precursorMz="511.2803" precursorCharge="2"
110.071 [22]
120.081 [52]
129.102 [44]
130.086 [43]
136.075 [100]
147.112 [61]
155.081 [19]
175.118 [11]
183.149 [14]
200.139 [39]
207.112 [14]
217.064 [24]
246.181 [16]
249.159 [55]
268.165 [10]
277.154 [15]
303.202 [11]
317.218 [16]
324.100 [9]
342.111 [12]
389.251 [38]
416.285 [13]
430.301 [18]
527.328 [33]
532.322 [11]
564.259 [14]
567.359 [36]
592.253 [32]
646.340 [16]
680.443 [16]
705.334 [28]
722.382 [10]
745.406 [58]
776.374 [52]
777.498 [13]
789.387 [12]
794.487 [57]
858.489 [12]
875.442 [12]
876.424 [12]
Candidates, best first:
1. C(pyrocam)TPLHLAVK 0.75
2. none of these 0.25
Observed mass: 1020.546 Da
Peak annotations:
ion	m/z
y1	147.11
b7	776.37
y1-18	129.10
y1-17	130.09
y7(2+)	389.25
y5	567.36
b5	592.25
b6	705.33
a2	217.06
immonium H	110.07
y4	430.30
y6	680.44
y2	246.18
y3	317.22
a5	564.26
y7	777.50
b8	875.44
b3	342.11
int. PLHLA	532.32
b3-18	324.10

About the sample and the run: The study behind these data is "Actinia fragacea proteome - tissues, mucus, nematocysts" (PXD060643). organism=Actinia fragacea. Protease used: trypsin. Measured on Q Exactive HF.